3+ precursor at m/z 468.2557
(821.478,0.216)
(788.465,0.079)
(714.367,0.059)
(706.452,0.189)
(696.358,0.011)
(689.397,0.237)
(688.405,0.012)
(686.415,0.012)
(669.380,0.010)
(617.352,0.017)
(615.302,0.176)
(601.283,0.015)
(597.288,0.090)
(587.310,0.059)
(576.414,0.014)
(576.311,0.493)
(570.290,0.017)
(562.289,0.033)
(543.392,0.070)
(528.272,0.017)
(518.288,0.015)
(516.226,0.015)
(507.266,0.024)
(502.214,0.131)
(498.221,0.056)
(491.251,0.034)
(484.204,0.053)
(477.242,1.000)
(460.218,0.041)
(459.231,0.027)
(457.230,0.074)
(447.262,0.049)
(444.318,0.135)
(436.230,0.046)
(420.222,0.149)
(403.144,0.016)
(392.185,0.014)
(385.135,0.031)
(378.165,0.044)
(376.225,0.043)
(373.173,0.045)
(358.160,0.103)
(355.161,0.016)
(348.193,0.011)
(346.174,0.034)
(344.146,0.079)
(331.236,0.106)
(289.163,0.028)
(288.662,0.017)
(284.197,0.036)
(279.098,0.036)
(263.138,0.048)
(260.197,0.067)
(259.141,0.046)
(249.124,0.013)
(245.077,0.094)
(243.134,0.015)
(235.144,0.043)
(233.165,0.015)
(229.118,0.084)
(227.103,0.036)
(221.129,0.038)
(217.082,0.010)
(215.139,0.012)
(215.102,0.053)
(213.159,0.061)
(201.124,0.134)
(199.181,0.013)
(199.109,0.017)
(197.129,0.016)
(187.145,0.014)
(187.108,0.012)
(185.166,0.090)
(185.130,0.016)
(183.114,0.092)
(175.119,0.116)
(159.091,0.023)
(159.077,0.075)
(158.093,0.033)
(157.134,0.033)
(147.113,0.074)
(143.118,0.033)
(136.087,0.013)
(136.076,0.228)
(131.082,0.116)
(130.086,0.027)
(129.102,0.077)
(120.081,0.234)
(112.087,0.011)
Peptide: SAVDEIVLVGGSTR [99%]
Mods: none
Chemical formula: C59H103N17O22
Monoisotopic mass: 1401.7464 Da
Share of listed intensity explained: 57%
Bonds covered: 9 of 13
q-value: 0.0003
Taxon: Sordaria macrospora
Stretches of unproven order: S1-A2, V3-D4, G11-T13
Annotation: {"175.119": "y1 +R", "420.222": "y4 +GST", "477.242": "y5 +G", "576.311": "y6 +V", "288.662": "y6++", "689.397": "y7 +L", "788.465": "y8 +V", "159.077": "b2 +SA", "373.173": "b4 +VD", "502.214": "b5 +E", "615.302": "b6 +I", "714.367": "b7 +V", "158.093": "y1-NH3", "259.141": "y2-NH3", "346.174": "y3-NH3", "459.231": "y5-H2O", "460.218": "y5-NH3", "355.161": "b4-H2O", "484.204": "b5-H2O", "597.288": "b6-H2O", "696.358": "b7-H2O", "131.082": "a2", "185.166": "internal IV-CO", "187.108": "internal VD-CO", "213.159": "internal IV", "215.102": "internal VD", "215.139": "internal EI-CO", "217.082": "internal DE-CO", "243.134": "internal EI", "245.077": "internal DE", "344.146": "internal VDE", "358.160": "internal DEI", "457.230": "internal VDEI", "112.087": "immonium R-NH3"}

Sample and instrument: The biological material was derived from Sordaria macrospora. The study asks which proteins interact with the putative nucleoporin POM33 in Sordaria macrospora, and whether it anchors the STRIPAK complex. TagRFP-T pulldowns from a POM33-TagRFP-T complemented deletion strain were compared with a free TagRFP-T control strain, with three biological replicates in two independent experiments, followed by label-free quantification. Experimental condition: material: mycelium; medium: biomalt maize medium (BMM), liquid; time: 3 days growth; extract: anti-TagRFP-T pulldown, in-gel tryptic digest. Digestion was done with trypsin. Instrument used: Q Exactive HF. Fragment m/z values are singly charged equivalents where a charge could be assigned, and as recorded otherwise.